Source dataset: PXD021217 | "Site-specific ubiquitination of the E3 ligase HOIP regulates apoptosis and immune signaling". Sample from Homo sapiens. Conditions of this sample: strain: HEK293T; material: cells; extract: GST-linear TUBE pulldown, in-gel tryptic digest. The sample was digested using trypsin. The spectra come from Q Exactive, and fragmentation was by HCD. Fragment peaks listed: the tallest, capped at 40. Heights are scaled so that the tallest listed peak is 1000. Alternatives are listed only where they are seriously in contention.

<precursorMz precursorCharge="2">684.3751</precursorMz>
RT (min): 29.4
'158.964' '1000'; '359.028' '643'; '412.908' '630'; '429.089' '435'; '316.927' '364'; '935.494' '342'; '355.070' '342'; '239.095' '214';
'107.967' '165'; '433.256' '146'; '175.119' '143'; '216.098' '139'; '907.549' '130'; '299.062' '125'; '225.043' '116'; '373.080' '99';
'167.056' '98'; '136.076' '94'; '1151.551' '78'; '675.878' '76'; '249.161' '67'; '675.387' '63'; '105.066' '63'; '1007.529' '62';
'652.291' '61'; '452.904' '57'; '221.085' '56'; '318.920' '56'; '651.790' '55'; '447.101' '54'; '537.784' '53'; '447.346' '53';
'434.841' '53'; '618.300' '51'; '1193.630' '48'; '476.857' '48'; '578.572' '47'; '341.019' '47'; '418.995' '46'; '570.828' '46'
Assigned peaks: y1 = 175.119, y9 = 935.494, b3 = 433.256, b9 = 1007.529, b11 = 1193.630, y10-NH3^2+ = 537.784, a2 = 249.161, imm. Y = 136.076
Candidate sequences:
- LYRPGSVAYVSR 0.90
Mods: none
Calculated monoisotopic mass: 1366.7357 Da
Error: -0.1 ppm
Share of listed intensity explained: 15%
Cleavages seen: 3 of 11
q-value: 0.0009
Protein's organism: Homo sapiens